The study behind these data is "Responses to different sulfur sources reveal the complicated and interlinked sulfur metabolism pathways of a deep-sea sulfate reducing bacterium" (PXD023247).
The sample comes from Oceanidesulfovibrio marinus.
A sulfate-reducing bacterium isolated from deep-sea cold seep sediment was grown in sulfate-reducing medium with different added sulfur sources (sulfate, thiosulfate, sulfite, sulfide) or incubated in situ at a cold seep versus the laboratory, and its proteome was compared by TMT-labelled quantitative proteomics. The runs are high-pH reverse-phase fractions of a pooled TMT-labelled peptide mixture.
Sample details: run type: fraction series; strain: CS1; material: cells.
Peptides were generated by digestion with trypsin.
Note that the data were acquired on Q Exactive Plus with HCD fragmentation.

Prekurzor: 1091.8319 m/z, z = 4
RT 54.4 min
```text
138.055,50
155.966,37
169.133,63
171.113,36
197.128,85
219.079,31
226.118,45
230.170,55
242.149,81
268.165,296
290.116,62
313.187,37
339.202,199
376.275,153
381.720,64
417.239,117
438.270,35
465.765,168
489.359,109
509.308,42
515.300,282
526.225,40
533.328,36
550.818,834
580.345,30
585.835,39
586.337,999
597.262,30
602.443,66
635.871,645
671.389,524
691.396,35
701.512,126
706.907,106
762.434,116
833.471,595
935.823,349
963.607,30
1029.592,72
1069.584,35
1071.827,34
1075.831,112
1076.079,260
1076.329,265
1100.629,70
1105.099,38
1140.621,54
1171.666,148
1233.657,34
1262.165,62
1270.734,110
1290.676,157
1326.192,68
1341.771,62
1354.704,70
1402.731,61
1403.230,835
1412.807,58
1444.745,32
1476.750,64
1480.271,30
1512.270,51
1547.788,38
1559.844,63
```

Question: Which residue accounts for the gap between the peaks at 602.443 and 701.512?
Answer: The residue matching the gap of 99.069 is valine (V), residue mass 99.068.

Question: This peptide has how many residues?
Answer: It has 38 residues.

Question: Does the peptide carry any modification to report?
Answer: Yes, it is modified: a TMT 6/10/11-plex tag on the N-terminus, oxidation on M15, a TMT 6/10/11-plex tag on K30 and a TMT 6/10/11-plex tag on K38.

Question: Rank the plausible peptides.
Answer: [TMT6plex]-FGVSAAAPVAAVAAM[Oxidation]PGAGGGEAAAEEEEK[TMT6plex]TEFDVILK[TMT6plex] (very high, 99%)

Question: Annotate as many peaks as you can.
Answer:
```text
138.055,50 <unassigned>
155.966,37 <unassigned>
169.133,63 <unassigned>
171.113,36 <unassigned>
197.128,85 <unassigned>
219.079,31 <unassigned>
226.118,45 <internal PGA>
230.170,55 <whole tag>
242.149,81 <internal VAA>
268.165,296 <internal APV>
290.116,62 <internal AAM[Oxidation]>
313.187,37 <internal AAVA>
339.202,199 <internal AAPV>
376.275,153 <y1+>
381.720,64 <unassigned>
417.239,117 <unassigned>
438.270,35 <internal PVAAV>
465.765,168 <unassigned>
489.359,109 <y2+>
509.308,42 <internal PVAAVA>
515.300,282 <unassigned>
526.225,40 <unassigned>
533.328,36 <b3+>
550.818,834 <unassigned>
580.345,30 <unassigned>
585.835,39 <unassigned>
586.337,999 <unassigned>
597.262,30 <unassigned>
602.443,66 <y3+>
635.871,645 <unassigned>
671.389,524 <unassigned>
691.396,35 <b5+>
701.512,126 <y4+>
706.907,106 <unassigned>
762.434,116 <b6+>
833.471,595 <b7+>
935.823,349 <y23+++>
963.607,30 <y6+>
1029.592,72 <b9+>
1069.584,35 <y14++>
1071.827,34 <unassigned>
1075.831,112 <precursor-CH4SO++++>
1076.079,260 <precursor-CH4SO++++ isotope>
1076.329,265 <precursor-CH4SO++++ 2nd isotope>
1100.629,70 <b10+>
1105.099,38 <y15++>
1140.621,54 <y16++>
1171.666,148 <b11+>
1233.657,34 <y18++>
1262.165,62 <y19++>
1270.734,110 <b12+>
1290.676,157 <y20++>
1326.192,68 <y21++>
1341.771,62 <b13+>
1354.704,70 <y22++>
1402.731,61 <unassigned>
1403.230,835 <y23++>
1412.807,58 <b14+>
1444.745,32 <y24-CH4SO++>
1476.750,64 <y24++>
1480.271,30 <y25-CH4SO++>
1512.270,51 <y25++>
1547.788,38 <y26++>
1559.844,63 <b15+>
```